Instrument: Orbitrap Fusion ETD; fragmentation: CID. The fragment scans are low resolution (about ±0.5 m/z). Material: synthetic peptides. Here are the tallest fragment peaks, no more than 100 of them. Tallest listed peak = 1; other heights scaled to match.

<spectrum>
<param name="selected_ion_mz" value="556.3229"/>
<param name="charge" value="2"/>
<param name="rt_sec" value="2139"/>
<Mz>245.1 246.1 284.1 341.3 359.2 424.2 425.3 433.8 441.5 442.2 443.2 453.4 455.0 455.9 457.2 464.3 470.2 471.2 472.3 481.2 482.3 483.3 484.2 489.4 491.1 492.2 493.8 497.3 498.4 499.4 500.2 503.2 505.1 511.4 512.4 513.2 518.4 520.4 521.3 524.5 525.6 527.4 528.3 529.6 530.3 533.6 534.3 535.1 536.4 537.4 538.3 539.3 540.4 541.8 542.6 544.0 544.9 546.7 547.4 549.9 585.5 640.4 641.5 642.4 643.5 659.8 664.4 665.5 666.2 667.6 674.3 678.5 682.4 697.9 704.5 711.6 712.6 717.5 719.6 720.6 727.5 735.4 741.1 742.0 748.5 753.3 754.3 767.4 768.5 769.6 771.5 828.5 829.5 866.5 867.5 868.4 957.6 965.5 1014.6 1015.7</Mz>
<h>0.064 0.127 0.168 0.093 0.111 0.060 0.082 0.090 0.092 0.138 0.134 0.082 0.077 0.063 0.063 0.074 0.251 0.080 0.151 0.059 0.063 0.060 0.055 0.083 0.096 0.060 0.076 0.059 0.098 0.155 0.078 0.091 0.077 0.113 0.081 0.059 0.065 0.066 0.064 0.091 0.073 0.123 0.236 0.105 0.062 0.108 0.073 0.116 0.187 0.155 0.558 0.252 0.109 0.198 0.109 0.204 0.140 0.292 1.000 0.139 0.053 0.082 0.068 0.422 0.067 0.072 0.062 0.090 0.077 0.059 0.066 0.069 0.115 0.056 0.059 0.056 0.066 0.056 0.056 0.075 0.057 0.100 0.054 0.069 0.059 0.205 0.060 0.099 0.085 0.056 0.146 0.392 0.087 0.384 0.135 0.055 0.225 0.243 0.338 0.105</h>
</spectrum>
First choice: PGEGEGLLIVK
Probability: 99%
Chemical formula: C50H86N12O16
Theoretical neutral mass: 1110.6285 Da
Mass error: +2.5 ppm
Neutral mass: 1110.631 Da
Assigned peaks: y2 = 246.1; b3 = 284.1; y3-18 or b4 = 341.3; y3 = 359.2; a5 = 442.2; b5 = 470.2; b5 isotope = 471.2; y4 = 472.3; precursor-18^2+ = 547.4; y5 = 585.5; b7 = 640.4; y6 = 642.4; y6 isotope = 643.5; b8-18 = 735.4; b8 = 753.3; b8 isotope = 754.3; y7 = 771.5; y8 = 828.5; y8 isotope = 829.5; b9 = 866.5; b9 isotope = 867.5; y9 = 957.6; b10 = 965.5; y10 = 1014.6; y10 isotope = 1015.7